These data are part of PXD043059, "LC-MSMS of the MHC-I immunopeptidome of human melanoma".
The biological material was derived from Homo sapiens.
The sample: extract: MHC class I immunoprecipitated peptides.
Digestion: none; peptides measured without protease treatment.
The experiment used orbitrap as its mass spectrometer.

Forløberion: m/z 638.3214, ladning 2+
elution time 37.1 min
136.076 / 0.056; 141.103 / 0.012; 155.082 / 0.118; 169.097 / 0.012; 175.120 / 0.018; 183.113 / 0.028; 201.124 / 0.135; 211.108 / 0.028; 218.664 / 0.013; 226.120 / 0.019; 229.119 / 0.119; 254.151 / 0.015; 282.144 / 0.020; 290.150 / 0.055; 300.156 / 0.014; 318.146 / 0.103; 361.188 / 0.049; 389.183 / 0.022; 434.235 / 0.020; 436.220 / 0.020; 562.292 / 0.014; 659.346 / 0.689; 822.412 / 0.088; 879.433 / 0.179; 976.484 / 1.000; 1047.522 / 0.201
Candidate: EVAPGYPQSTAR - 99%
Modifications: none; Chemical formula: C55H86N16O19; Calculated monoisotopic mass: 1274.6255 Da; Precursor mass error: +2.1 ppm; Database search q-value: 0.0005; Measured neutral mass: 1274.628 Da
Annotated peaks:
136.076,imm. Y
141.103,internal-AP-CO
155.082,internal-PG
169.097,internal-AP
175.120,y1
201.124,a2
211.108,b2-H2O
226.120,internal-PQ
229.119,b2
282.144,b3-H2O
300.156,b3
318.146,internal-PGY
389.183,internal-YPQ
434.235,y4
436.220,b5-H2O
562.292,y5
659.346,y6
822.412,y7
879.433,y8
976.484,y9
1047.522,y10